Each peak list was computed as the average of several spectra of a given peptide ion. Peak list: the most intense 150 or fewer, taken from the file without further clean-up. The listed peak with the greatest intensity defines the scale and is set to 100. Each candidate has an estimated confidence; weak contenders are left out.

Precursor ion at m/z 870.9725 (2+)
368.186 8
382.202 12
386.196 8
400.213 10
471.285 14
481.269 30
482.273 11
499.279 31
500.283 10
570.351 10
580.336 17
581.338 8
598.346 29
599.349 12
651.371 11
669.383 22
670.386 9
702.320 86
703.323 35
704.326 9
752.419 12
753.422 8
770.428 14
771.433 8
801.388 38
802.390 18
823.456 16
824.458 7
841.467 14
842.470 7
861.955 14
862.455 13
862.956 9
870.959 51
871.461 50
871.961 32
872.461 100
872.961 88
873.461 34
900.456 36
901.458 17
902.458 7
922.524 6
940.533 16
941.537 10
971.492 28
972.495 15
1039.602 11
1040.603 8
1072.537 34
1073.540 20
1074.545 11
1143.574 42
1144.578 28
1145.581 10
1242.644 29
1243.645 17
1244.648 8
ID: LGGATVVATAVVPDEVDK
Probability: 0.90
Matched intensity: 81% | Bonds covered: 8 of 17 | Order not shown by the fragments: L1-T5, P13-K18
Assignments:
- 382.202: b5-H2O
- 400.213: b5
- 471.285: a6
- 481.269: b6-H2O
- 482.273: b6-H2O isotope
- 499.279: b6
- 500.283: b6 isotope
- 570.351: a7
- 580.336: b7-H2O
- 581.338: b7-H2O isotope
- 598.346: b7
- 599.349: b7 isotope
- 651.371: b8-H2O
- 669.383: b8
- 670.386: b8 isotope
- 702.320: y6
- 703.323: y6 isotope
- 704.326: y6 2nd isotope
- 752.419: b9-H2O
- 753.422: b9-H2O isotope
- 770.428: b9
- 771.433: b9 isotope
- 801.388: y7
- 802.390: y7 isotope
- 823.456: b10-H2O
- 824.458: b10-H2O isotope
- 841.467: b10
- 842.470: b10 isotope
- 861.955: parent-H2O²⁺
- 862.455: parent-H2O²⁺ isotope
- 862.956: parent-H2O²⁺ 2nd isotope
- 870.959: parent²⁺
- 871.461: parent²⁺ isotope
- 871.961: parent²⁺ 2nd isotope
- 900.456: y8
- 901.458: y8 isotope
- 902.458: y8 2nd isotope
- 922.524: b11-H2O
- 940.533: b11
- 941.537: b11 isotope
- 971.492: y9
- 972.495: y9 isotope
- 1039.602: b12
- 1040.603: b12 isotope
- 1072.537: y10
- 1073.540: y10 isotope
- 1074.545: y10 2nd isotope
- 1143.574: y11
- 1144.578: y11 isotope
- 1145.581: y11 2nd isotope
- 1242.644: y12
- 1243.645: y12 isotope
- 1244.648: y12 2nd isotope

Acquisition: The biological material was derived from Zea mays. The spectra were recorded with CID fragmentation.